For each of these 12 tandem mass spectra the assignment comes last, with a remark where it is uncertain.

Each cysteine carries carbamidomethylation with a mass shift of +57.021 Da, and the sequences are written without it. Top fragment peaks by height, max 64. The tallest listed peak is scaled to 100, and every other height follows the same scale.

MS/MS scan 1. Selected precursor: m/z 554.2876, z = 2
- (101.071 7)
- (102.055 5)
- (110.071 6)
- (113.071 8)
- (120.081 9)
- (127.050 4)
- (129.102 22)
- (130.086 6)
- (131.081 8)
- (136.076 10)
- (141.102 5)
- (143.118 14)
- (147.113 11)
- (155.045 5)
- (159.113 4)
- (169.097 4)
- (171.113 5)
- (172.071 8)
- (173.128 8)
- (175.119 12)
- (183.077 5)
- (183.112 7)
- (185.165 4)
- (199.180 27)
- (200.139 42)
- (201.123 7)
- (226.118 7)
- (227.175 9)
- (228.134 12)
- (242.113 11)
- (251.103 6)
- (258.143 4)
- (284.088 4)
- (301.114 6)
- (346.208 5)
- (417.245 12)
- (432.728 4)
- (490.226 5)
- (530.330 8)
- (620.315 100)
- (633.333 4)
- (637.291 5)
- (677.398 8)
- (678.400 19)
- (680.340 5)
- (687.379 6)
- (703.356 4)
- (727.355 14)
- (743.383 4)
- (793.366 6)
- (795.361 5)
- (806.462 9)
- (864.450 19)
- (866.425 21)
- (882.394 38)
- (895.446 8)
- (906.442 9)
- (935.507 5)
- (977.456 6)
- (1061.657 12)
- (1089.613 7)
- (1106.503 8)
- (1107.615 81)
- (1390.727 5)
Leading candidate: KEFEALDAGK
Posterior probability: 70%
Measured neutral mass: 1106.561 Da
Matched peaks:
mz,ion
102.055,E immonium
120.081,F immonium
129.102,y(1)-18
130.086,y(1)-17
147.113,y(1)
258.143,b(2)
703.356,y(7)

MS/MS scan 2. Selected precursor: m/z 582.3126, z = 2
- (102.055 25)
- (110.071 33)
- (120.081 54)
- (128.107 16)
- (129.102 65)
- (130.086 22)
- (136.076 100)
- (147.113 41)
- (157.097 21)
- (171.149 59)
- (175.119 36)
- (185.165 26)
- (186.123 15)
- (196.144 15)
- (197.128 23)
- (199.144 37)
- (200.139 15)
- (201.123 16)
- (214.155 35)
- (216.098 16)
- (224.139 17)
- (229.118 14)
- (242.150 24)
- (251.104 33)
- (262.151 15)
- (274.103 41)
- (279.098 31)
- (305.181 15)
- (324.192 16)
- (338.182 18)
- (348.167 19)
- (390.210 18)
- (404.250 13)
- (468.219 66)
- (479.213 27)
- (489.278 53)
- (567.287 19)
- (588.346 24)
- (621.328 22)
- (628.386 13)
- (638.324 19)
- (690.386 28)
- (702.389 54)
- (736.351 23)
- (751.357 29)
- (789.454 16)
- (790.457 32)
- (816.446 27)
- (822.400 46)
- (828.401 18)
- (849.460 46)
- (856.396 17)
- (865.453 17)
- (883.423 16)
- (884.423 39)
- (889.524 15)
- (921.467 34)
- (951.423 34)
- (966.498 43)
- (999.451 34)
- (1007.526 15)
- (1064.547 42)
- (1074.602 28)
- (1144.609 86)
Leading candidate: VGGTFNVVQSR
Posterior probability: 99%
Mods: none
Precursor mass error: +1.0 ppm
Bonds covered: 9 of 10
From protein: Uncharacterized protein LOC104233751 (LOC104233751, A0A1U7X018)
Location: 361-371
Measured neutral mass: 1162.611 Da
Matched peaks:
mz,ion
120.081,F immonium
129.102,a(2)
157.097,b(2)
175.119,y(1)
186.123,a(3)
216.098,internal GGT
262.151,y(2)
390.210,y(3)
489.278,y(4)
588.346,y(5)
702.389,y(6)
849.460,y(7)
1007.526,y(9)
1064.547,y(10)

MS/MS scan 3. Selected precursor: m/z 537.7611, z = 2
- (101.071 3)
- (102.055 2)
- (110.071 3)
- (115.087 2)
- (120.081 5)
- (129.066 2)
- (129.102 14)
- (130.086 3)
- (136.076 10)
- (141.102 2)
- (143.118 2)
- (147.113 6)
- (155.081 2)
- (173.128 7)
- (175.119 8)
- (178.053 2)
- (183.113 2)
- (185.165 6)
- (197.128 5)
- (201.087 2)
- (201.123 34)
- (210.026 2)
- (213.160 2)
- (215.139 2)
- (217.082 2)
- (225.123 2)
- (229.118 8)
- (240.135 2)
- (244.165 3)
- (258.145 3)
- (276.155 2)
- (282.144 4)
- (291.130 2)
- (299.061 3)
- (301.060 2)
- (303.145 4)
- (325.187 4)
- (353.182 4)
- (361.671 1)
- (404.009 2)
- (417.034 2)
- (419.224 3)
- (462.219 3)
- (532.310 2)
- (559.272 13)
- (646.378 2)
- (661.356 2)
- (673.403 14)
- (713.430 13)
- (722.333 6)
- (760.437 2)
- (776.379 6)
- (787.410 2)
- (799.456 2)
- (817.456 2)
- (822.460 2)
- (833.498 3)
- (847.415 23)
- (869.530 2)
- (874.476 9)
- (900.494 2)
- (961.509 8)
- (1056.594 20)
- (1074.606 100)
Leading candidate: [-17.0265]-QIGAYPDAEK
Posterior probability: 90%
Mods: cyclisation to pyroglutamate on the N-terminus
Precursor mass error: +4.4 ppm
Bonds covered: 7 of 9
Measured neutral mass: 1073.508 Da
Matched peaks:
mz,ion
101.071,Q immonium
102.055,E immonium
129.102,y(1)-18
130.086,y(1)-17
136.076,Y immonium
147.113,y(1)
197.128,a(2)
225.123,b(2)
258.145,y(2)-18
276.155,y(2)
282.144,b(3)
325.187,a(4)
353.182,b(4)
361.671,y(6)^2
462.219,y(4)
559.272,y(5)
722.333,y(6)

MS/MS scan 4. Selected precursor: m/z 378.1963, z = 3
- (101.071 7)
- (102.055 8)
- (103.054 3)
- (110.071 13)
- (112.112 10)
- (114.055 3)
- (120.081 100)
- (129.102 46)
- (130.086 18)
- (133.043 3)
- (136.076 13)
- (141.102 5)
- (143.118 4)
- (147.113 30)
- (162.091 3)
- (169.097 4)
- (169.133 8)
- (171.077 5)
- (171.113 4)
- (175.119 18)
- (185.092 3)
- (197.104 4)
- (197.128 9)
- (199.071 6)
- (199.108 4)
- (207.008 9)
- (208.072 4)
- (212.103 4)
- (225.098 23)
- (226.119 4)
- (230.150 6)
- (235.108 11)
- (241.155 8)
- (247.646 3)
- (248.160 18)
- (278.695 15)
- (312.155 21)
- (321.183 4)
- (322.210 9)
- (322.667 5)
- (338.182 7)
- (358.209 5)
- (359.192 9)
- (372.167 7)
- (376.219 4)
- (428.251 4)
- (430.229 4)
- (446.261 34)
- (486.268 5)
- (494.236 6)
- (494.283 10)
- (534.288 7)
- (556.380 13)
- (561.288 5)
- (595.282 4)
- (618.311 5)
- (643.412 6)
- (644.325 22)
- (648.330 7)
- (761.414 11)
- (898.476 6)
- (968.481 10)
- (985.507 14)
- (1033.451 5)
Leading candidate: FSHLNSAQTK
Posterior probability: 99%
Mods: none
Precursor mass error: -0.2 ppm
Bonds covered: 8 of 9
Measured neutral mass: 1131.567 Da
Matched peaks:
mz,ion
101.071,Q immonium
110.071,H immonium
120.081,F immonium
129.102,y(1)-18
130.086,y(1)-17
147.113,y(1)
197.104,internal SH-28
225.098,internal SH
230.150,y(2)-18
235.108,b(2)
248.160,y(2)
338.182,internal SHL
358.209,y(3)-18
359.192,y(3)-17
372.167,b(3)
376.219,y(3)
430.229,y(4)-17
534.288,y(5)
648.330,y(6)
761.414,y(7)
898.476,y(8)
968.481,y(9)-17
985.507,y(9)

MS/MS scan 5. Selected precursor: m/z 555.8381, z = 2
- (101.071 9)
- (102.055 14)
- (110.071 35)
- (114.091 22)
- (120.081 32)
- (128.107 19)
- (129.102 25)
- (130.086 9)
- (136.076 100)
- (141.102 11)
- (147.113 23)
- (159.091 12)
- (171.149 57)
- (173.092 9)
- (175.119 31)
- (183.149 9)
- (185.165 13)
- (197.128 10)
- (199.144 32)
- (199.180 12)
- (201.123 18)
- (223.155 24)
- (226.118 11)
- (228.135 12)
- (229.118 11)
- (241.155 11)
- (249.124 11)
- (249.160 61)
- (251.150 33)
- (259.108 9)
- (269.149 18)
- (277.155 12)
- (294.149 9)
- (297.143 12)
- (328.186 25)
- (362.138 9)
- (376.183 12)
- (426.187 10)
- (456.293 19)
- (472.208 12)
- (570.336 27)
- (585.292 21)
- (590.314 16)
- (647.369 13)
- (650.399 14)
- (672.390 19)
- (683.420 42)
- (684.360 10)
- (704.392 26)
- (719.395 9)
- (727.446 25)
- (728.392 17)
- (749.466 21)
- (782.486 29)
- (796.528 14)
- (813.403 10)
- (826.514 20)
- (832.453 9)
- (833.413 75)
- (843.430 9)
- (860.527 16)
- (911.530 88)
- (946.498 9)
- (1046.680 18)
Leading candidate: VVEVLNPLAR with an M+1 precursor
Posterior probability: 90%
Mods: none
Bonds covered: 6 of 9
Measured neutral mass: 1109.662 Da (M+1 peak)
Matched peaks:
mz,ion
102.055,E immonium
171.149,a(2)
175.119,y(1)
199.144,b(2)
277.155,y(5)-17^2
328.186,b(3)
456.293,y(4)
570.336,y(5)
683.420,y(6)
782.486,y(7)
911.530,y(8)

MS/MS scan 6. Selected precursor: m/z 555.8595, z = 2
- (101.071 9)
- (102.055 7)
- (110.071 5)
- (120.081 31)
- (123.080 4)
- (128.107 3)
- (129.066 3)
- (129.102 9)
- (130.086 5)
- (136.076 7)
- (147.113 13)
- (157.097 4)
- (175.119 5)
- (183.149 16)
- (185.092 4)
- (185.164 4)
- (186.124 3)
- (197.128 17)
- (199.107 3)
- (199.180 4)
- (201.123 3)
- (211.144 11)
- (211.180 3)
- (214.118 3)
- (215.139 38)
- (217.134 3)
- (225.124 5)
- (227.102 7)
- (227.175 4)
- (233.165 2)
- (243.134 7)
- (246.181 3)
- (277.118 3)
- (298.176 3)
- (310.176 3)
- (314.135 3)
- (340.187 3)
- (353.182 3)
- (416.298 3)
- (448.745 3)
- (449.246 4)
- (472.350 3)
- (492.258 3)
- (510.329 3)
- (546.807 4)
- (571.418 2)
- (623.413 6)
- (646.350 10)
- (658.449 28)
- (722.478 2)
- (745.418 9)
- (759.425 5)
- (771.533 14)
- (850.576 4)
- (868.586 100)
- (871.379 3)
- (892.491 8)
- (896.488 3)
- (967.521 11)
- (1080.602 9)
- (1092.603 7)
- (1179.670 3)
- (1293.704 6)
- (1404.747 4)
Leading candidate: ELPLSVLLVK
Posterior probability: 99%
Mods: none
Precursor mass error: -1.4 ppm
Bonds covered: 7 of 9
Measured neutral mass: 1109.704 Da
Matched peaks:
mz,ion
102.055,a(1)
129.102,y(1)-18
130.086,y(1)-17
147.113,y(1)
183.149,internal LP-28
199.180,internal LL-28
201.123,internal LS
211.144,internal LP
215.139,a(2)
225.124,b(2)-18
227.175,internal LL
243.134,b(2)
246.181,y(2)
298.176,internal PLS
340.187,b(3)
472.350,y(4)
510.329,internal PLSVL
571.418,y(5)
623.413,internal PLSVLL
658.449,y(6)
771.533,y(7)
850.576,y(8)-18
868.586,y(8)

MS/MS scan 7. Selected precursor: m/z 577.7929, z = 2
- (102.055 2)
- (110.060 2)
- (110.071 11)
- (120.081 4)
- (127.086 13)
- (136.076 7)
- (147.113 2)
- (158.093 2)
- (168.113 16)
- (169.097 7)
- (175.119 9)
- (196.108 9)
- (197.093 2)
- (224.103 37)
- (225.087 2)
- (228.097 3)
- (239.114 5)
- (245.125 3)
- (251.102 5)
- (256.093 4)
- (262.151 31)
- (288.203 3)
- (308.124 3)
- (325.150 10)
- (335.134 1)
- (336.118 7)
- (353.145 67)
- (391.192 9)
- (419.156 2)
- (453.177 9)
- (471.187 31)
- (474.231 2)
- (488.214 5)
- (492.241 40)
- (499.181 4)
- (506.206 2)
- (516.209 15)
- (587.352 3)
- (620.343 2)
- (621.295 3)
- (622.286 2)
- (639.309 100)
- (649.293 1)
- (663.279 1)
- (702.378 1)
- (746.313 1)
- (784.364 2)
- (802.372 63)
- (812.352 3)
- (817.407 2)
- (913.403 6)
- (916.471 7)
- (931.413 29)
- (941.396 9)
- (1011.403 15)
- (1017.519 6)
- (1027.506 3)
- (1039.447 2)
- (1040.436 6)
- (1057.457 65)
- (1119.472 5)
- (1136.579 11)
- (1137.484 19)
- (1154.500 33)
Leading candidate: HTVDDGLELR
Posterior probability: 90%
Mods: none
Precursor mass error: -1.3 ppm
Bonds covered: 7 of 9
Measured neutral mass: 1153.571 Da
Matched peaks:
mz,ion
102.055,E immonium
110.071,H immonium
158.093,y(1)-17
175.119,y(1)
239.114,b(2)
288.203,y(2)
587.352,y(5)
702.378,y(6)
817.407,y(7)
916.471,y(8)
1017.519,y(9)

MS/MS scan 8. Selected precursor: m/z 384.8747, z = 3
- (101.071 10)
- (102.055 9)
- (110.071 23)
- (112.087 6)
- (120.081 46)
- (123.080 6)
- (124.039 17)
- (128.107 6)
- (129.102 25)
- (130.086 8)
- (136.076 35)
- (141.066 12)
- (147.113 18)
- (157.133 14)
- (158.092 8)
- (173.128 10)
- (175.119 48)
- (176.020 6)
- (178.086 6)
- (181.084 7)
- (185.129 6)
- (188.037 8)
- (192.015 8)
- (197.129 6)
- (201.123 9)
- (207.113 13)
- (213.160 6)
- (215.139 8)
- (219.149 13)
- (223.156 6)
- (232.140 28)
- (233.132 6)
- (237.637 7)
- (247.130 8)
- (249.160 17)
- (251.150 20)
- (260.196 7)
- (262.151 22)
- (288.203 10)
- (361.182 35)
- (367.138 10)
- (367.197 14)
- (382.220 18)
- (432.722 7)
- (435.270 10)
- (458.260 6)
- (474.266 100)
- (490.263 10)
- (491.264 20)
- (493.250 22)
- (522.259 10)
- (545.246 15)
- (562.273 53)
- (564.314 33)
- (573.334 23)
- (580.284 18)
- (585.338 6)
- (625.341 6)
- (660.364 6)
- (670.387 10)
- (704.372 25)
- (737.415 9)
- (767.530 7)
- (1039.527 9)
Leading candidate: HLNQSVLEGR
Posterior probability: 99%
Mods: none
Precursor mass error: -2.1 ppm
Bonds covered: 7 of 9
Measured neutral mass: 1151.602 Da
Matched peaks:
mz,ion
101.071,Q immonium
102.055,E immonium
110.071,H immonium
112.087,R-17 immonium
158.092,y(1)-17
175.119,y(1)
213.160,internal VL
223.156,a(2)
232.140,y(2)
237.637,y(4)^2
247.130,b(4)^2
251.150,b(2)
361.182,y(3)
474.266,y(4)
493.250,b(4)
562.273,b(5)-18
573.334,y(5)
580.284,b(5)
660.364,y(6)

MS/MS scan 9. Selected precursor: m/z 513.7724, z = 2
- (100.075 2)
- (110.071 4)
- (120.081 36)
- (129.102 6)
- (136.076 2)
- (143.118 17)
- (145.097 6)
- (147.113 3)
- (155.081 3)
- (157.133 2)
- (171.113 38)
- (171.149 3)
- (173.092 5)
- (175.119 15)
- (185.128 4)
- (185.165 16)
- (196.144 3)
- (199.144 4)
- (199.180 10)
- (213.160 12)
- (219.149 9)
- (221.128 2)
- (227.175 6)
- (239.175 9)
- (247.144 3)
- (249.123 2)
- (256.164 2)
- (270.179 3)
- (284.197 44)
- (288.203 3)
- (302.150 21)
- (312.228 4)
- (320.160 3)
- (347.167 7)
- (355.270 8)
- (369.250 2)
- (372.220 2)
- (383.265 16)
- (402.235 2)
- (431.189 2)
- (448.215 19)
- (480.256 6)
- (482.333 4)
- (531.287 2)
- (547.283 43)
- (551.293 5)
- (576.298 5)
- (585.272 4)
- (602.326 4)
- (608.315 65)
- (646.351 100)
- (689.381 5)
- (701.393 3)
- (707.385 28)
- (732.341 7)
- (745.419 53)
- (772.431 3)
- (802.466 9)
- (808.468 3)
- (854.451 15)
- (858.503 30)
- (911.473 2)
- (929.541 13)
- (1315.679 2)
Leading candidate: ATFVGAGFTR
Posterior probability: 99%
Mods: none
Precursor mass error: +0.8 ppm
Bonds covered: 6 of 9
Measured neutral mass: 1025.530 Da
Matched peaks:
mz,ion
120.081,F immonium
145.097,a(2)
155.081,b(2)-18
173.092,b(2)
175.119,y(1)
302.150,b(3)-18
320.160,b(3)
480.256,y(4)
547.283,b(6)
551.293,y(5)
608.315,y(6)
707.385,y(7)
854.451,y(8)

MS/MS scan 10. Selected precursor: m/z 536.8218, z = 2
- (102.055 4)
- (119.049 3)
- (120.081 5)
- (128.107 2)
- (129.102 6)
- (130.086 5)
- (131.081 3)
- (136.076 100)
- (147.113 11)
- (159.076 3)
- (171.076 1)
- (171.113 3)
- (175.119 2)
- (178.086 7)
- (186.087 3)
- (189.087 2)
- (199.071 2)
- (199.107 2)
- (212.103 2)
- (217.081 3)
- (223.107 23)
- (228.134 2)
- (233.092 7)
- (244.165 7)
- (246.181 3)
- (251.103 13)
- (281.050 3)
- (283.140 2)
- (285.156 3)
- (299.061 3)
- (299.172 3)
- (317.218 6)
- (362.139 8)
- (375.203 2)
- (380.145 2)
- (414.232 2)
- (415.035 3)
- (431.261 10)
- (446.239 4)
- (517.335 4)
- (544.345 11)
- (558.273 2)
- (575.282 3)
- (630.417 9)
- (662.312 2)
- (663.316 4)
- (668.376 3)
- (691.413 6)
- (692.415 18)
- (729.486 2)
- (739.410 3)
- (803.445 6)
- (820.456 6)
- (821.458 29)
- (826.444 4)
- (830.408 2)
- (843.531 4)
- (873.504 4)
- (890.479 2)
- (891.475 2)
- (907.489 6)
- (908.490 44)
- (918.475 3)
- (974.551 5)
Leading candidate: ASANVISIVAK
Posterior probability: 90%
Mods: none
Precursor mass error: +0.2 ppm
Bonds covered: 7 of 10
Measured neutral mass: 1071.629 Da
Matched peaks:
mz,ion
129.102,y(1)-18
130.086,y(1)-17
131.081,a(2)
147.113,y(1)
159.076,b(2)
212.103,b(3)-18
317.218,y(3)
517.335,y(5)
630.417,y(6)
729.486,y(7)
843.531,y(8)

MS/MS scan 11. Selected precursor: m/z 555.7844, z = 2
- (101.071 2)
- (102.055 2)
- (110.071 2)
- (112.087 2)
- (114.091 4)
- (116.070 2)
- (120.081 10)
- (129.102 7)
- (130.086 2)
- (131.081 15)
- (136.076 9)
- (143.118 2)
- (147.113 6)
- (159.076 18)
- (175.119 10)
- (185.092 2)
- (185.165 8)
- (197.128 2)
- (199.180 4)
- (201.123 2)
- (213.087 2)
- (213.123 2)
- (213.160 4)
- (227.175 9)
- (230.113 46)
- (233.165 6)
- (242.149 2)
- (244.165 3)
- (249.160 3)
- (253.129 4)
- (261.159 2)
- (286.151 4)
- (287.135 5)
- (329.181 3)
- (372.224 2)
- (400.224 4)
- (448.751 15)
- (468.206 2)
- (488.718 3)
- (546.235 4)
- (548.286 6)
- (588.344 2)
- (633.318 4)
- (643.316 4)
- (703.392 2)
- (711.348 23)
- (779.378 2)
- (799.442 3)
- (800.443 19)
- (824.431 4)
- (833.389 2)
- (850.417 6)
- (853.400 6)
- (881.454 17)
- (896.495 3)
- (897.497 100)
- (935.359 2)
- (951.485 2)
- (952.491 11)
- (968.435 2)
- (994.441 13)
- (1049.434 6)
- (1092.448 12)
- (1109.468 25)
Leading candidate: SAAGIYCQLK
Posterior probability: 99%
Mods: only the fixed ones
Precursor mass error: +0.3 ppm
Bonds covered: 6 of 9
Measured neutral mass: 1109.554 Da
Matched peaks:
mz,ion
101.071,Q immonium
129.102,y(1)-18
130.086,y(1)-17
131.081,a(2)
136.076,Y immonium
147.113,y(1)
159.076,b(2)
230.113,b(3)
242.149,internal AGI
287.135,b(4)
548.286,y(4)
711.348,y(5)
824.431,y(6)
881.454,y(7)
952.491,y(8)

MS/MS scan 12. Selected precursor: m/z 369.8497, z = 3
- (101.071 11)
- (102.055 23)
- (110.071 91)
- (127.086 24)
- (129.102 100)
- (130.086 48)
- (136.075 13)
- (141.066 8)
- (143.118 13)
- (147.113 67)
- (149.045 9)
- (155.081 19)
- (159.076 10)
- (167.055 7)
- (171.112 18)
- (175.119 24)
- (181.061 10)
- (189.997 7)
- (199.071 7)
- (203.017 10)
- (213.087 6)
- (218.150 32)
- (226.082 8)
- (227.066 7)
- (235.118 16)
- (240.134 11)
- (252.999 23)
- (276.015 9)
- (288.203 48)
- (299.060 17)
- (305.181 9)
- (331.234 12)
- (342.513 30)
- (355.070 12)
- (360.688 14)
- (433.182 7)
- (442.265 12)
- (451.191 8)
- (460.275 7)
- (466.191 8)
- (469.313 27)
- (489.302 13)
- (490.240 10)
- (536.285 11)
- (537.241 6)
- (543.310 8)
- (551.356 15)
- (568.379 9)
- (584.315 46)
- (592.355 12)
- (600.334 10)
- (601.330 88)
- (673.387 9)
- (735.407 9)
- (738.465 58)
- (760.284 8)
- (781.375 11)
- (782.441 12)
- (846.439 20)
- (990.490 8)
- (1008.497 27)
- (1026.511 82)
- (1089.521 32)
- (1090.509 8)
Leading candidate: QDEKM[+15.9949]ELAK
Posterior probability: 99%
Mods: oxidation on M5
Precursor mass error: -0.5 ppm
Bonds covered: 6 of 8
Measured neutral mass: 1106.527 Da
Matched peaks:
mz,ion
101.071,a(1)
102.055,E immonium
129.102,y(1)-18
130.086,y(1)-17
147.113,y(1)
218.150,y(2)
226.082,b(2)-18
227.066,b(2)-17
331.234,y(3)
442.265,y(4)-18
460.275,y(4)
490.240,y(8)^2
543.310,y(5)-64
735.407,y(6)
760.284,b(6)-17
846.439,y(7)-18

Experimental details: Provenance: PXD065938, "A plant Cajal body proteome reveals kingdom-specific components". Species sampled: Nicotiana benthamiana. The study isolates plant Cajal bodies from Nicotiana benthamiana leaves by fluorescence-activated nuclei and particle sorting of coilin-GFP-labelled particles and profiles them by label-free proteomics against nuclear input and negative-control samples. TurboID proximity labelling with Cajal body proteins as baits, against free TurboID, complements the isolated proteome. The deposited runs are search-engine peak list partitions, each pooling spectra from all samples of one experiment. Proteins were cut into peptides with trypsin. Fragment m/z values are singly charged equivalents where a charge could be assigned, and as recorded otherwise.